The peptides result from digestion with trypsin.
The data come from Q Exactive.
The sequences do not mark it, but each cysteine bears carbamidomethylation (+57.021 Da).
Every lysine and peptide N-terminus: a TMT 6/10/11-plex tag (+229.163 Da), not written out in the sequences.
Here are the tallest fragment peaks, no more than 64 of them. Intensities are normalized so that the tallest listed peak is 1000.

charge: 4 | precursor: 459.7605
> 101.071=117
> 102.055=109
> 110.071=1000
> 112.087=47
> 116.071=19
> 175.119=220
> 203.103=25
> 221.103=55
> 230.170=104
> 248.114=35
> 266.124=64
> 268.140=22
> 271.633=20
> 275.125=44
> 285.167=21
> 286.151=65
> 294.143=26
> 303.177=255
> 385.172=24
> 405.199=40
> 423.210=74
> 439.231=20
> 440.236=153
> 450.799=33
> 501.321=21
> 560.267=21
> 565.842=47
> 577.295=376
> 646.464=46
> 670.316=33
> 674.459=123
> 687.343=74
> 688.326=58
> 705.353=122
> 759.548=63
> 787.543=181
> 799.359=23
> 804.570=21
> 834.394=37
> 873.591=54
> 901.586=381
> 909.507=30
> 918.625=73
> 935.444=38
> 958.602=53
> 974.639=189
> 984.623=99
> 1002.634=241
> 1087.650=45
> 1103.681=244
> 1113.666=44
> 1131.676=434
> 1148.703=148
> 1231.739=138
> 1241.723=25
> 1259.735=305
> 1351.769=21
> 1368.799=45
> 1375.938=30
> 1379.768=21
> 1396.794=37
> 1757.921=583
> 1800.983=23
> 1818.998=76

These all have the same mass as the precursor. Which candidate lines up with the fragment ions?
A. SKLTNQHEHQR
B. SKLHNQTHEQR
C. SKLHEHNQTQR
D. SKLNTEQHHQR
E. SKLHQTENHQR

Answer: D (SKLNTEQHHQR).

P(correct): 99%
Fragment annotation: 175.119 [y1], 303.177 [y2], 440.236 [y3], 577.295 [y4], 705.353 [y5], 834.394 [y6], 935.444 [y7], 674.459 [b2], 787.543 [b3], 901.586 [b4], 1002.634 [b5], 1131.676 [b6], 1259.735 [b7], 1396.794 [b8], 285.167 [y2-H2O], 286.151 [y2-NH3], 423.210 [y3-NH3], 560.267 [y4-NH3], 688.326 [y5-NH3], 984.623 [b5-H2O], 1113.666 [b6-H2O], 1241.723 [b7-H2O], 1379.768 [b8-NH3], 646.464 [a2], 759.548 [a3], 873.591 [a4], 974.639 [a5], 1103.681 [a6], 1231.739 [a7], 1368.799 [a8], 266.124 [internal QH], 275.125 [internal HH], 101.071 [immonium Q], 102.055 [immonium E], 110.071 [immonium H], 112.087 [immonium R-NH3], 230.170 [cleaved tag]